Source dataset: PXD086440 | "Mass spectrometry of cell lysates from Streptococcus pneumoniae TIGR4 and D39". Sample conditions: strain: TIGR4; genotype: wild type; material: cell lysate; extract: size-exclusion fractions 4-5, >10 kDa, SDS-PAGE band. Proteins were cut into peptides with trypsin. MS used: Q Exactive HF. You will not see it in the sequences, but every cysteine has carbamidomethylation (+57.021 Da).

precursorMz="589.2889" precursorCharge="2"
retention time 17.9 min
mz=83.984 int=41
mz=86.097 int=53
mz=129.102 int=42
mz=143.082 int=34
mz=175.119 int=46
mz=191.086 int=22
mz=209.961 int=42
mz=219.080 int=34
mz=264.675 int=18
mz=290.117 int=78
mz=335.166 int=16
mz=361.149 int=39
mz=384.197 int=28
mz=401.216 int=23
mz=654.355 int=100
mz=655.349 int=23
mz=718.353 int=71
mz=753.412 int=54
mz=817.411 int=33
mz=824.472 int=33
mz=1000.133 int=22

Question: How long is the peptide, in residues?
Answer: 11 residues.

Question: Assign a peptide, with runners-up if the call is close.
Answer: AAM[+15.9949]AVGM[+15.9949]LPER, confident, 99%

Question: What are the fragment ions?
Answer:
mz,ion
86.10,L/I immonium
143.08,b2
175.12,y1
191.09,AM[+15.9949]-CO internal
219.08,AM[+15.9949] internal
290.12,b3
361.15,b4
401.22,y3
654.36,y6-CH4SO
718.35,y6
817.41,y7

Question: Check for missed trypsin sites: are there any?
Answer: No, none.

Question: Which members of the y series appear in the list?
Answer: y1, y3, y6 and y7.

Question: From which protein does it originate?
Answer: Ribonuclease J (rnjB, A0A4L1HL03, Streptococcus pneumoniae), residues 399 to 409 (other genes whose proteins hold it: 2).